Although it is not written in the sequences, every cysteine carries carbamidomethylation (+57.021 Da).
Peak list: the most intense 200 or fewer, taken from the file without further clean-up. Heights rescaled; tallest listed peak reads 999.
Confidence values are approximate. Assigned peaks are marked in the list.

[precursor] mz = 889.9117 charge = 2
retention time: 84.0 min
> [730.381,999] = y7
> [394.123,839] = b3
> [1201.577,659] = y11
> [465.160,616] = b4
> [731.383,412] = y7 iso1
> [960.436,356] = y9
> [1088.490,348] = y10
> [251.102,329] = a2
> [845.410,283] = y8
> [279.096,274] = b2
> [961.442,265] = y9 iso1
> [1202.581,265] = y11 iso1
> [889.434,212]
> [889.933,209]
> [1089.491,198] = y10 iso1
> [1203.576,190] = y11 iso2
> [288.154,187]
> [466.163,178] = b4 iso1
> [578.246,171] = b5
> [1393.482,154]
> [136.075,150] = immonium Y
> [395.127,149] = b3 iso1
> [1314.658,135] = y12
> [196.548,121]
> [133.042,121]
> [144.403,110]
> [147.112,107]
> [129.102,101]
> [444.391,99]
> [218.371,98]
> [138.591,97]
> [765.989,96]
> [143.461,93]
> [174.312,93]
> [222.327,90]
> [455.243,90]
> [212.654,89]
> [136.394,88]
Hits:
1. DYDAILQDDPTNTAAR (very strong)
Mods: none
Chemical formula: C74H115N21O30
Calculated mass: 1777.8119 Da
Error: -1.7 ppm
Backbone bonds with an ion: 8 of 15
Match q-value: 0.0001
From protein: ER membrane protein complex subunit 2 (EMC2, A0A671WM45)
Order not fixed by the main ion series: D1-Y2, P10-R16

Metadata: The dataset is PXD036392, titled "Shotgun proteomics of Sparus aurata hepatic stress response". Sample origin: Sparus aurata. Peptides were generated by digestion with trypsin. What were the spectra measured on? Q Exactive.